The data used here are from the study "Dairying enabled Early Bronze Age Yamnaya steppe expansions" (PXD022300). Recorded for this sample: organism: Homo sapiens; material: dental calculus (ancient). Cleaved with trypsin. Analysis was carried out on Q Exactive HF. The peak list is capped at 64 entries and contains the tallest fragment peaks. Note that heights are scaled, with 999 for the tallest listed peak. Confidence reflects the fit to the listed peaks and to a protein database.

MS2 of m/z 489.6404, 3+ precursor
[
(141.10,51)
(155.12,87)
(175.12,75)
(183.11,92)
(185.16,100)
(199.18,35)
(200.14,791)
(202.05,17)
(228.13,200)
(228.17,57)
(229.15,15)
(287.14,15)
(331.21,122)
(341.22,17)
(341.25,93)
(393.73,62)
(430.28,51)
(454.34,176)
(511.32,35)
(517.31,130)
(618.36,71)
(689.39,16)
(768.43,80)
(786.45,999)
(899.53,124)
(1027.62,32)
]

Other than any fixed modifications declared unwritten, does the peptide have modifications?
No, there is none to report.

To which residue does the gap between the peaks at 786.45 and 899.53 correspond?
The residue matching the gap of 113.08 is leucine or isoleucine (L/I), residue mass 113.08.

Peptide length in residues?
Residues: 14.

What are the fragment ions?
{"y1": 175.12, "a2": 200.14, "b2": 228.13, "internal VK": 228.17, "y3": 331.21, "b3": 341.22, "internal IVK": 341.25, "y8 2+": 393.73, "y4": 430.28, "internal IIVK": 454.34, "y5": 517.31, "y6": 618.36, "y7": 689.39, "y8-H2O": 768.43, "y8": 786.45, "y9": 899.53, "y10": 1027.62}

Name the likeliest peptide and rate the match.
#1 NIIVKIPATSVGVR (99%)

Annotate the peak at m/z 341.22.
The ion b3 gives the peak at m/z 341.22; it corresponds to the first 3 residues (NII), charge 1+.

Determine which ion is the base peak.
m/z 786.45 is labelled y8, which refers to the last 8 residues (PATSVGVR), charge 1+.